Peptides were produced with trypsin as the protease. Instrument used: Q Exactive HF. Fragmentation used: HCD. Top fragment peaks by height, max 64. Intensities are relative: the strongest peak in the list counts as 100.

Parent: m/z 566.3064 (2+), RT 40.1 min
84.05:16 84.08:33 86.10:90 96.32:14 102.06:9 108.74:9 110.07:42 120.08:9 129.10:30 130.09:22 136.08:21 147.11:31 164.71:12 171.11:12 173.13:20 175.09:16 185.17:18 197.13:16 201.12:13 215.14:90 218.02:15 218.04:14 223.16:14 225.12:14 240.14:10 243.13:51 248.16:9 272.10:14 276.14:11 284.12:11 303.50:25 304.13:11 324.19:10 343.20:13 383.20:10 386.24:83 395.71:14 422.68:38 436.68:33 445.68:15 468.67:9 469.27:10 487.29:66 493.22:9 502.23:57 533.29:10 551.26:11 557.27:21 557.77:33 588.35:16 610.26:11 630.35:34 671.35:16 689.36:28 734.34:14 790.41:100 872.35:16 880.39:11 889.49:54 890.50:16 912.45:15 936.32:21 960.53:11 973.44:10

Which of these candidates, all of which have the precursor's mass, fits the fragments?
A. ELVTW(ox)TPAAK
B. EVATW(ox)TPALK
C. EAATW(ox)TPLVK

A, which is ELVTW(ox)TPAAK. Ion types: b and y; matched: 8 for A, 1 for B and 1 for C.

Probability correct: 90%
Fragment assignments: imm E-H2O 84.05, imm K-NH3 84.08, imm L/I 86.10, a1 102.06, y1-H2O 129.10, y1-NH3 130.09, y1 147.11, y2-NH3 201.12, a2 215.14, b2-H2O 225.12, internal PAA 240.14, b2 243.13, internal TW(ox)-CO 276.14, internal TW(ox) 304.13, b3-H2O 324.19, y4 386.24, y7^2+ 395.71, y5-H2O 469.27, y5 487.29, y6-H2O 671.35, y6 689.36, y7 790.41, y8 889.49